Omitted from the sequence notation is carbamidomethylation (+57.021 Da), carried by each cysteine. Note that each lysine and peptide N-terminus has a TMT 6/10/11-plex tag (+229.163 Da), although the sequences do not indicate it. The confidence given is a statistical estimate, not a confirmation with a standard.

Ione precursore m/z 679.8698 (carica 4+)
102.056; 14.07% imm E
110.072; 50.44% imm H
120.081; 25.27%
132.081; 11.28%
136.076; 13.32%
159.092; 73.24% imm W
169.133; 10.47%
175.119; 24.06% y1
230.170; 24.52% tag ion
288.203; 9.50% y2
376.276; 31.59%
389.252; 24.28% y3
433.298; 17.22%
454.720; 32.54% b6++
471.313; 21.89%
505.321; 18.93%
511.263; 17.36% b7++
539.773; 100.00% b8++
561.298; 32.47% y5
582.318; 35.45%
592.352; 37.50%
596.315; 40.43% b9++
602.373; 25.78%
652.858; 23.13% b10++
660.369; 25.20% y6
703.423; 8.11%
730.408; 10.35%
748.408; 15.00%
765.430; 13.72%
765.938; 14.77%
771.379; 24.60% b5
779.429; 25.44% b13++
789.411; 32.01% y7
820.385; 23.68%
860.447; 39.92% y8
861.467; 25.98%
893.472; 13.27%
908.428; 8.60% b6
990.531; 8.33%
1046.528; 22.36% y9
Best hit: GPEEEHLGILGPVIWAEVGDTIR
Probability: 0.99
Chemical formula: C120[13C]4H195N30[15N]O37
Intensity explained: 63%
Backbone bonds with an ion: 15 of 22
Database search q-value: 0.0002
Protein: Ceruloplasmin (CP, P00450)
Neutral mass: 2715.450 Da
Order not fixed by the main ion series: G1-E5, G11-V13, G19-D20

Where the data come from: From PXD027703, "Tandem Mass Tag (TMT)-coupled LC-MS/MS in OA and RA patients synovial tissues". Source organism: Homo sapiens. Protein digestion was performed with trypsin. The fragmentation method was HCD, and the measurements were made on Q Exactive.